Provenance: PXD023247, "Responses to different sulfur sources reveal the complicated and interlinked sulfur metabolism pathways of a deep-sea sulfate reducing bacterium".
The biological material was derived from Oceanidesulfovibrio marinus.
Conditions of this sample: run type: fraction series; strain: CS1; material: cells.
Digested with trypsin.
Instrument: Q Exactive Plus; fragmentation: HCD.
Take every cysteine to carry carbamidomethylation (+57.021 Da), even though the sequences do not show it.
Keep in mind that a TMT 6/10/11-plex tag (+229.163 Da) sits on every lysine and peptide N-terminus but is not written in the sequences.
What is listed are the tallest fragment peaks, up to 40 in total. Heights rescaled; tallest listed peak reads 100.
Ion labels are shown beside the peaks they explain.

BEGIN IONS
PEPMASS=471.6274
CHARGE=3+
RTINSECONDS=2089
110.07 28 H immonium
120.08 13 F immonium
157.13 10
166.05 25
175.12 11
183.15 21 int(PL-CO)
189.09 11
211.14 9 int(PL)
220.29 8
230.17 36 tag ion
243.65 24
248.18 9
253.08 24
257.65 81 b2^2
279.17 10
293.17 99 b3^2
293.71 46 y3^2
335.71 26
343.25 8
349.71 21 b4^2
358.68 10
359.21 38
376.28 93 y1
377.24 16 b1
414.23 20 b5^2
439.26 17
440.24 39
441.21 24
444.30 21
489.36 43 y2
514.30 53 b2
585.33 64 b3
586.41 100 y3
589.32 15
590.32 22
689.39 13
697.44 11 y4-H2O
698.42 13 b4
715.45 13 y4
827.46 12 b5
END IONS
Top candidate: FHALEPLK
Match probability: 99%
Theoretical neutral mass: 1411.8593 Da; Precursor error: +0.7 ppm; Bonds covered: 7 of 7; Stretches of unproven order: none